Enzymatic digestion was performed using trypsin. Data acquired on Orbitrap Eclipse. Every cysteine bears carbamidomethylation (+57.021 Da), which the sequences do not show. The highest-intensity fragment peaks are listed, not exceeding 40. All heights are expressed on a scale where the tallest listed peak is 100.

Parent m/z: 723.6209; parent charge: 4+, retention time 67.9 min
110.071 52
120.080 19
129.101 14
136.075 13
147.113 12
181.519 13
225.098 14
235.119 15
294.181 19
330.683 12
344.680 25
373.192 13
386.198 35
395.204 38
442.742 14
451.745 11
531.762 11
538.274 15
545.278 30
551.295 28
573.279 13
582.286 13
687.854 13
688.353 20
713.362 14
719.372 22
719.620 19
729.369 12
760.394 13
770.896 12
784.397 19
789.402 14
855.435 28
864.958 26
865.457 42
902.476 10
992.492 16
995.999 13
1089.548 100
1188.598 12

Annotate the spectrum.
110.071: immonium H | 120.080: immonium F | 129.101: y1-H2O+ | 136.075: immonium Y | 147.113: y1+ | 225.098: b2+ | 235.119: int(PH) | 294.181: y2+ | 344.680: b6++ | 386.198: b7-H2O++ | 395.204: b7++ | 442.742: b8-H2O++ | 451.745: b8++ | 531.762: b9++ | 545.278: y11++ | 551.295: b5+ | 573.279: b10-H2O++ | 582.286: b10++ | 688.353: b6+ | 713.362: y7+ | 729.369: b13-NH3++ | 784.397: y8+ | 789.402: b7+ | 855.435: y9+ | 864.958: y17++ | 865.457: y17++ M+1 | 902.476: b8+ | 992.492: y10+ | 1089.548: y11+

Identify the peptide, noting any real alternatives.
{"HSVNLHTICTPLTTQVPHAAGAGYAFK": "very high, 99%"}

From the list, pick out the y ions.
y1, y2, y7, y8, y9, y10, y11 and y17.